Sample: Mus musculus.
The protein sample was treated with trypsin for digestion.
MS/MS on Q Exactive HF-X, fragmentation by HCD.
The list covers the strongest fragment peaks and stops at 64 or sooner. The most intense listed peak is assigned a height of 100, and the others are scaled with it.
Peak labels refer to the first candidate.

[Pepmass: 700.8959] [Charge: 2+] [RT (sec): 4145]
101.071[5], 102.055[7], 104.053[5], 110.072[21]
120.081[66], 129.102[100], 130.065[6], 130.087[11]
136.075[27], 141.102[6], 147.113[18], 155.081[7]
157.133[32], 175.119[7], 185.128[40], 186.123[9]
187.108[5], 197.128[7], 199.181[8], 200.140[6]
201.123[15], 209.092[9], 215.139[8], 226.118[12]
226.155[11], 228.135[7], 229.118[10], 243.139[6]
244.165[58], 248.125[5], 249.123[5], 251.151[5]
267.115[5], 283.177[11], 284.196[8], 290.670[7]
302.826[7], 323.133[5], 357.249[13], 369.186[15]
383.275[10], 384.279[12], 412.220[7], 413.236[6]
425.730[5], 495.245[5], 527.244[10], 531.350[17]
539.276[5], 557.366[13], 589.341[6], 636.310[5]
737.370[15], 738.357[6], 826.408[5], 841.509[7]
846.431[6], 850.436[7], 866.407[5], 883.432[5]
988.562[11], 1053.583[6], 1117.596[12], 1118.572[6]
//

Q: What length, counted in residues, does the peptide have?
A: The peptide is 13 residues long.

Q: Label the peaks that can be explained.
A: y1 147.113, y2 244.165, y3 357.249, y5 557.366, y8 841.509, y9 988.562, y10 1117.596, b2 185.128, b3 284.196, b4 413.236, y1-H2O 129.102, y1-NH3 130.087, y2-H2O 226.155, b8-H2O 826.408, a2 157.133, immonium E 102.055, immonium M 104.053

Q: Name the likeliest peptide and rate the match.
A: ALVEM[+15.9949]NGISLLPK
Certainty: near certain, 99%

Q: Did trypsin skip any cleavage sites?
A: Zero missed sites.

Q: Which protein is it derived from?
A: General transcription factor II-I repeat domain-containing protein 1 (Gtf2ird1, Q9JI57), residues 213 to 225; it is shared, with other genes numbering 1.